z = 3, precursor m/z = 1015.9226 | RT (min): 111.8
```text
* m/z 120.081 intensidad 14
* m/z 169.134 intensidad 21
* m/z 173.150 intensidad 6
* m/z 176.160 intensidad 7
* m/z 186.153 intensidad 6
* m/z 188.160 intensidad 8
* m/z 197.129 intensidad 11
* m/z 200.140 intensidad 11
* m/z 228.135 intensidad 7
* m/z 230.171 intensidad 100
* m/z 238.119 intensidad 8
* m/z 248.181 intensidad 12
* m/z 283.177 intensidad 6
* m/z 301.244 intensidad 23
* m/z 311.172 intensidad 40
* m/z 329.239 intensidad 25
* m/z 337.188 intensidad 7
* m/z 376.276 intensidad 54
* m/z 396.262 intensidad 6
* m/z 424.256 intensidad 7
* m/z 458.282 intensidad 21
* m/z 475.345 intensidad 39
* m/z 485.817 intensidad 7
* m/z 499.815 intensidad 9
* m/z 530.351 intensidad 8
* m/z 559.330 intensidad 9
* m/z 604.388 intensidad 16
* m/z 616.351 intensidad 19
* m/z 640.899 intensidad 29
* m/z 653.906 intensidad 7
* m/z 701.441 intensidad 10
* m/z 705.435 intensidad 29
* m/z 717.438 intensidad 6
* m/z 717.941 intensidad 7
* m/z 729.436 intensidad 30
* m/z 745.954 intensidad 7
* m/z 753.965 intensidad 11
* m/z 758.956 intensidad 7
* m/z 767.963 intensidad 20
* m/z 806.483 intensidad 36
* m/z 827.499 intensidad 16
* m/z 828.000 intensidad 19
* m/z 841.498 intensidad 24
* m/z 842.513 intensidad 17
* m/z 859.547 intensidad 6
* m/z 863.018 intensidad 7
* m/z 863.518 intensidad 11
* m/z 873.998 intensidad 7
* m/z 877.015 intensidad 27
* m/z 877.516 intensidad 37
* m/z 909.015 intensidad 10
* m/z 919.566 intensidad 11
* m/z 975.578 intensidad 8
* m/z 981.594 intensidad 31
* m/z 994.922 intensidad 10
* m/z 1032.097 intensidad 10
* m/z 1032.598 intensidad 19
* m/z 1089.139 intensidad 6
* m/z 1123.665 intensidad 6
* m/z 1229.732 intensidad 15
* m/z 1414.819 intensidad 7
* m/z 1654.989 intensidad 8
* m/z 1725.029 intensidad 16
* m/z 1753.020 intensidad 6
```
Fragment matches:
376.276 y1+ +K(+229.16)
475.345 y2+ +V
604.388 y3+ +E
705.435 y4+ +T
806.483 y5+ +T
919.566 y6+ +I
1229.732 y9+ +PVN
329.239 b1+ +(+229.16)-V
458.282 b2+ +E
559.330 b3+ +T
616.351 b4+ +G
729.436 b5+ +I
842.513 b6+ +L
499.815 b7++ +R
909.015 b15++
981.594 b7-NH3+
1753.020 b15-CH4SO+
301.244 a1+
701.441 a5+
311.172 internal-PVN
424.256 internal-PVNI
120.081 imm(F)
230.171 whole tag
Ranked matches: {"(+229.16)-VETGILRPGM(+15.99)VVTFAPVNITTEVK(+229.16)": "99%"}
Chemical formula: C132[13C]8H235N31[15N]2O39S; Intensity explained: 55%; Backbone bonds with an ion: 14 of 23; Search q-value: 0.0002; Protein: Elongation factor 1-alpha 2 (Eef1a2, P62631); Organism: Mus musculus; Observed mass: 3044.746 Da

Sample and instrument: The sample was prepared from Mus musculus. The proteins were cleaved with trypsin. The instrument used was Orbitrap Fusion Lumos.